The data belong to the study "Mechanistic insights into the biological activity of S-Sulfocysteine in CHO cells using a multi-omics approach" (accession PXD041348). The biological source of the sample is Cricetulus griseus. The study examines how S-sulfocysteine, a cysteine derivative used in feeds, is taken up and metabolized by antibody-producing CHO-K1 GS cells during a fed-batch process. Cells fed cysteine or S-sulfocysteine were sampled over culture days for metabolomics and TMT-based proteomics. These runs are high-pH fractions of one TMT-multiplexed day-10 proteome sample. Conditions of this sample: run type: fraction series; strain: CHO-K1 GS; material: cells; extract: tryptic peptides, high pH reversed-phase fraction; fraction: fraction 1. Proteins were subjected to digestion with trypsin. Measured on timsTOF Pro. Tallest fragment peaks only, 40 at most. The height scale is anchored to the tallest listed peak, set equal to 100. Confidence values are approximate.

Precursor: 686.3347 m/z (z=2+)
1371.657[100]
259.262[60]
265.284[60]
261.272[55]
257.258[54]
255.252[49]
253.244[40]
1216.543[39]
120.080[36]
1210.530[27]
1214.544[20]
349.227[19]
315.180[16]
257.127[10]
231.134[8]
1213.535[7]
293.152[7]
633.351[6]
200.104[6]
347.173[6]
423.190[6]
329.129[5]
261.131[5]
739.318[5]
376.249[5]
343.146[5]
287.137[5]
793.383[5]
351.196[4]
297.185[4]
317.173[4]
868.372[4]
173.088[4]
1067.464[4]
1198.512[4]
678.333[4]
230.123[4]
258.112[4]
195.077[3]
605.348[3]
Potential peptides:
1. (tmtpro)-AQEC(cam)FQER (confidence 90%)
Formula: C51[13C]7H91N15[15N]2O19S | Calculated monoisotopic mass: 1370.6573 Da | Precursor mass error: -1.8 ppm | Share of listed intensity explained: 23% | Cleavages seen: 3 of 7 | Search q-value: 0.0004 | Measured neutral mass: 1370.655 Da | Residues the ladder does not order: Q2-E3, F5-R8
Peak labels:
1371.657[100] (parent)
259.262[60] (unknown)
265.284[60] (unknown)
261.272[55] (unknown)
257.258[54] (unknown)
255.252[49] (unknown)
253.244[40] (unknown)
1216.543[39] (unknown)
120.080[36] (imm F)
1210.530[27] (unknown)
1214.544[20] (unknown)
349.227[19] (unknown)
315.180[16] (unknown)
257.127[10] (unknown)
231.134[8] (unknown)
1213.535[7] (unknown)
293.152[7] (unknown)
633.351[6] (b3)
200.104[6] (unknown)
347.173[6] (unknown)
423.190[6] (unknown)
329.129[5] (unknown)
261.131[5] (unknown)
739.318[5] (y5)
376.249[5] (b1)
343.146[5] (unknown)
287.137[5] (y2-17)
793.383[5] (b4)
351.196[4] (unknown)
297.185[4] (unknown)
317.173[4] (unknown)
868.372[4] (unknown)
173.088[4] (unknown)
1067.464[4] (unknown)
1198.512[4] (unknown)
678.333[4] (unknown)
230.123[4] (unknown)
258.112[4] (unknown)
195.077[3] (unknown)
605.348[3] (unknown)